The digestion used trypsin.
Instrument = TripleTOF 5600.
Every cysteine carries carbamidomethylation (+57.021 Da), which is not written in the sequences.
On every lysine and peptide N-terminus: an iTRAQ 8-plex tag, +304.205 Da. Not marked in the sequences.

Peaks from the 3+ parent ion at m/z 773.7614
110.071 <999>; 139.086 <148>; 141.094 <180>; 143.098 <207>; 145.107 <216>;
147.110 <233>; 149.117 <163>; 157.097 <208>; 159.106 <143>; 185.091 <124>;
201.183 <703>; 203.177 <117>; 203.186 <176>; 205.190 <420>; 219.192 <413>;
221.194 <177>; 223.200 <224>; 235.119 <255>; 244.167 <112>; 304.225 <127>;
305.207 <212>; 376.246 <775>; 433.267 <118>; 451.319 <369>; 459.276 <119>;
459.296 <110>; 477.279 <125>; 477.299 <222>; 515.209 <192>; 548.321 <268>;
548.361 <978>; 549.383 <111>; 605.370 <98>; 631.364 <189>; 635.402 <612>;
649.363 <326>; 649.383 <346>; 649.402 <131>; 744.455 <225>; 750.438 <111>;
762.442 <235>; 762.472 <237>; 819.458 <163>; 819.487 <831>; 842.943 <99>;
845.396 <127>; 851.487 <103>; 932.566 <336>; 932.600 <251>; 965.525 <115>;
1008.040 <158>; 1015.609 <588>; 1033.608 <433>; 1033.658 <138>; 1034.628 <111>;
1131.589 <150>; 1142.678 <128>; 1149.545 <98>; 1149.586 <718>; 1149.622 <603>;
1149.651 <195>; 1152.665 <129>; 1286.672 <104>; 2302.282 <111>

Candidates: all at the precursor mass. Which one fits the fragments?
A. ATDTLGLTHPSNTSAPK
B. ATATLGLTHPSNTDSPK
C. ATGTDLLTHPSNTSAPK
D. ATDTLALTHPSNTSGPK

Choose B, ATATLGLTHPSNTDSPK. Tally of matched b and y ions: 4 for A, 16 for B, 4 for C and 4 for D.

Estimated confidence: very high, 99%
Assigned peaks: 110.071 imm H; 157.097 internal PS-CO; 185.091 internal PS; 235.119 internal HP; 376.246 b1; 451.319 y1; 459.296 b2-H2O; 477.299 b2; 515.209 internal PSNTD; 548.361 y2; 631.364 b4-H2O; 635.402 y3; 649.383 b4; 744.455 b5-H2O; 750.438 y4; 762.472 b5; 819.487 b6; 842.943 b14^2+; 851.487 y5; 932.566 b7; 965.525 y6; 1015.609 b8-H2O; 1033.608 b8; 1131.589 y8-H2O; 1149.622 y8; 1152.665 b9-H2O; 1286.672 y9